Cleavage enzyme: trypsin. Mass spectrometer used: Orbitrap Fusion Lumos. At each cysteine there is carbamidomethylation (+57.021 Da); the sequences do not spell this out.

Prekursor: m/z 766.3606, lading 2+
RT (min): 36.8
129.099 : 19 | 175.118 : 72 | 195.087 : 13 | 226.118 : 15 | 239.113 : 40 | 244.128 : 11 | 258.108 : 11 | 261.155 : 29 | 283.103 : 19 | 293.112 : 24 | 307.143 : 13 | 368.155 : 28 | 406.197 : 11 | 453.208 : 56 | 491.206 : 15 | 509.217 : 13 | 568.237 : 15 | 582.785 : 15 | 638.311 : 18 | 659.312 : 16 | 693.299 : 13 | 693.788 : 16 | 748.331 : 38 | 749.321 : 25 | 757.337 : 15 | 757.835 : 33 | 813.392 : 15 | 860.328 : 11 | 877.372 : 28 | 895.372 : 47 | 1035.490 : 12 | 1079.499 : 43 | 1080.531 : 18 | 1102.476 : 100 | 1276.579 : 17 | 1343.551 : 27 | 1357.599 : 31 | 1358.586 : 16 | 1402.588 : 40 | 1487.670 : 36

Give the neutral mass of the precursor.
With 1.00728 as the proton mass, (m/z − 1.00728) × 2 = 1530.707 Da.

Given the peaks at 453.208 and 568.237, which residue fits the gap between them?
Gap: 115.029 | Match: aspartate (D) | Residue mass: 115.027

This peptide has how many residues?
12 residues.

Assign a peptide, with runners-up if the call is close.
{"THELRPTEDYDR": "confident, 99%"}

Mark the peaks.
175.12: y1
239.11: b2
368.16: b3
453.21: y3
568.24: y4
582.79: y9^2
757.84: precursor-NH3^2
877.37: y7-H2O
895.37: y7
1079.50: b9
1276.58: y10-NH3
1357.60: b11

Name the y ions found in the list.
y1, y3, y4, y7 and y9.